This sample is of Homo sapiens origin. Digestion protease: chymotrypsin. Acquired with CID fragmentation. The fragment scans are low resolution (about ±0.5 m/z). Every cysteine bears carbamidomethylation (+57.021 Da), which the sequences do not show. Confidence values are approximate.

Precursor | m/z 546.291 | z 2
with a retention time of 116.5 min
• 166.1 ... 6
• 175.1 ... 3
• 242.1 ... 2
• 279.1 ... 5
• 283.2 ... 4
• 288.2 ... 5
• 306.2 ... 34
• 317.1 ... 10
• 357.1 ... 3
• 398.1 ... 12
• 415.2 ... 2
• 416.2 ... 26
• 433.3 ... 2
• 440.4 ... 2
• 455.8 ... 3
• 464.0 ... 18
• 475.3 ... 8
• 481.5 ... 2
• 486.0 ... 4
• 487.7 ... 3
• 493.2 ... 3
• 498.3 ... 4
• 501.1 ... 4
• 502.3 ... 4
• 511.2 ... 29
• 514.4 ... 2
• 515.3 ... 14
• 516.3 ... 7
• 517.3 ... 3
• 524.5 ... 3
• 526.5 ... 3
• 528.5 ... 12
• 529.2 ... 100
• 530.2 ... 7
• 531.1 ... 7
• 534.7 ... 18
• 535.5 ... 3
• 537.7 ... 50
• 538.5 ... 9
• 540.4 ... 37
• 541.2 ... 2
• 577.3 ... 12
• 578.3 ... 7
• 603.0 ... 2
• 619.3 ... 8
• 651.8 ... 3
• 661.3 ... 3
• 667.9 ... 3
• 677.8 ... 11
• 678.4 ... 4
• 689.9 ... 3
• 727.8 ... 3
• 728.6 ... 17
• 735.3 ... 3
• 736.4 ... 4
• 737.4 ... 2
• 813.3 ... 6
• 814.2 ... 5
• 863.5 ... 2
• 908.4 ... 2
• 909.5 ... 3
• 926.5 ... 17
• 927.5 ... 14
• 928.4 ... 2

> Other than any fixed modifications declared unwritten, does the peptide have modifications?
None.

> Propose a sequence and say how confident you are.
DIQGTGQLLF
Match probability: 99%
Other possibilities: none

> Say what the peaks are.
537.7 parent-H2O^2; 926.5 b9; 515.3 b5; 577.3 y5; 813.3 b8; 166.1 y1; 279.1 y2; 498.3 b5-NH3; 678.4 y6; 735.3 y7; 357.1 b3; 909.5 b9-NH3; 863.5 y8; 908.4 b9-H2O